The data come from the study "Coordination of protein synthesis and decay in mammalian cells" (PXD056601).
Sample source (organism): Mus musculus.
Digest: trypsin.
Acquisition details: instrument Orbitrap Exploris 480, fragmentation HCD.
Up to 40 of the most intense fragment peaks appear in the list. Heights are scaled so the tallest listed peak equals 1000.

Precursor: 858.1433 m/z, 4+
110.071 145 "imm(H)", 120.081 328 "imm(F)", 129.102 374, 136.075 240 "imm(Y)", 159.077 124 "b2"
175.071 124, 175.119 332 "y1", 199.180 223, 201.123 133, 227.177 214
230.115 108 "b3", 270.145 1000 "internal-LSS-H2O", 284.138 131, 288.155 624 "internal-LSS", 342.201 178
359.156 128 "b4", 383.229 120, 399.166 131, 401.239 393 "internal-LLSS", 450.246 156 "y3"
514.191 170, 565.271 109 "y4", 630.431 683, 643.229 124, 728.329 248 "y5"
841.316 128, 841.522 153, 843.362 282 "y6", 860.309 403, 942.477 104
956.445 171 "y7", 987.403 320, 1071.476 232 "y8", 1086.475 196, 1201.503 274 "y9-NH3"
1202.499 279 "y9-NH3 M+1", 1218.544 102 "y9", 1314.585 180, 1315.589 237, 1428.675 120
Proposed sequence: SAAEMYGSVPEHPSPSPLLSSSFDLDYDFQR
Certainty: highly likely, 90%
Modifications: none
Calculated monoisotopic mass: 3428.5507 Da
Mass error: -1.9 ppm
Explained intensity: 54%
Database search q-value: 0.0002
Protein: Heterogeneous nuclear ribonucleoproteins C1/C2 (Hnrnpc, Q9Z204)
Position in protein: 100-130
Organism: Mus musculus
Neutral mass: 3428.544 Da
Stretches of unproven order: S1-A2, M5-S22, F29-Q30